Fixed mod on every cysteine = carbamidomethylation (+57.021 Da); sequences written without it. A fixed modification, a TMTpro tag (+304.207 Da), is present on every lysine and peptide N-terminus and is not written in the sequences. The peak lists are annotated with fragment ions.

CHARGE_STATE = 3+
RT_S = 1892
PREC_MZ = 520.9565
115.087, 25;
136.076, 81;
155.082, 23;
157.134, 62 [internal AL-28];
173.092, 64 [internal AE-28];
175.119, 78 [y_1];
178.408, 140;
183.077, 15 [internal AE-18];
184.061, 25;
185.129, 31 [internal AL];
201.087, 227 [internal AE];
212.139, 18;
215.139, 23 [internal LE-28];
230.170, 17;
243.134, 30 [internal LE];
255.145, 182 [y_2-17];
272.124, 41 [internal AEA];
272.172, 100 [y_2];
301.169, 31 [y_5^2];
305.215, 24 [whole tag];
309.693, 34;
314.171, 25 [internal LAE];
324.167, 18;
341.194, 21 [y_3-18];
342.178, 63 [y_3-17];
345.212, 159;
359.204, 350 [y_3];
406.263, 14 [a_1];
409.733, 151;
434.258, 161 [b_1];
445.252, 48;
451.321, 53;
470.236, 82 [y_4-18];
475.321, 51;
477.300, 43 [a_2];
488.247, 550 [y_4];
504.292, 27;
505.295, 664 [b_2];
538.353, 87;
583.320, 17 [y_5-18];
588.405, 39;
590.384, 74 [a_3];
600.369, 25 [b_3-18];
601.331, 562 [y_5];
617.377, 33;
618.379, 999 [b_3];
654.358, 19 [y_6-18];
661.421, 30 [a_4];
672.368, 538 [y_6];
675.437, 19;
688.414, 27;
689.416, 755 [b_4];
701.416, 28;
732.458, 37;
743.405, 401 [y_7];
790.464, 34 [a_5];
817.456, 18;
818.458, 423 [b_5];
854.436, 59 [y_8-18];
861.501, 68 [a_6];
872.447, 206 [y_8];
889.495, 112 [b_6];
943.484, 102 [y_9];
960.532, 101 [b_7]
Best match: EALAEAALESPR, confident, 99%
PTMs: only the fixed ones
Precursor mass error: -0.2 ppm
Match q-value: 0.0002
Source protein: Na(+)/H(+) exchange regulatory cofactor NHE-RF1 (NHERF1, O14745)
Residues: 271-282
Neutral mass: 1559.848 Da
Order not shown by the fragments: none

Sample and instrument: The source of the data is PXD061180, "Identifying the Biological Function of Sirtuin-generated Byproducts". Sample from Homo sapiens. Conditions of this sample: strain: HCT116; material: cell lysate; extract: soluble fraction after 48-58 °C heat gradient; multiplexed treatments: water control, O-acetyl-ADP-ribose, ADP-ribose, nicotinamide, NAD, AMP (1 mM each). Protein cleavage by trypsin. The instrument in this experiment was Orbitrap Fusion Lumos; ions were fragmented by HCD.